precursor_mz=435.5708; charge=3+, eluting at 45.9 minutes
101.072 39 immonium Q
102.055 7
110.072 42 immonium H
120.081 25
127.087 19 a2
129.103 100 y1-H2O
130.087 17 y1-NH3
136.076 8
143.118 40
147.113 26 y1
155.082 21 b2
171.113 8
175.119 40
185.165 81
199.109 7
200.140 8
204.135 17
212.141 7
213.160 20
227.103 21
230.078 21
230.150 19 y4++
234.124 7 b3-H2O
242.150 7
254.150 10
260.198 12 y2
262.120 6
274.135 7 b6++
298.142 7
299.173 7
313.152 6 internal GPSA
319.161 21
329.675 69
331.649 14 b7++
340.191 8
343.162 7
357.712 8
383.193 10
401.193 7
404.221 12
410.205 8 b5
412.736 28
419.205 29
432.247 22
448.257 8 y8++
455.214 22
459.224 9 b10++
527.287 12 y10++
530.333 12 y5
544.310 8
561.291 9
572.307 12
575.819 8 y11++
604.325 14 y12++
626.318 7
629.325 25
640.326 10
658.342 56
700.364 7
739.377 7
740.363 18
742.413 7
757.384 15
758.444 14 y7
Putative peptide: PGPSAHDLAAQLK - near certain
PTMs: none
Chemical formula: C57H93N17O18
Theoretical neutral mass: 1303.6884 Da
Precursor error: +1.6 ppm
Measured neutral mass: 1303.691 Da
Stretches of unproven order: S4-A5

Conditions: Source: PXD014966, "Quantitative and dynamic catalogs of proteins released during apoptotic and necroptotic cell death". The origin of the sample is Homo sapiens. Conditions of this sample: time: 7 h; method: label-free. Proteolytic enzyme: trypsin. Fragmentation was carried out by HCD.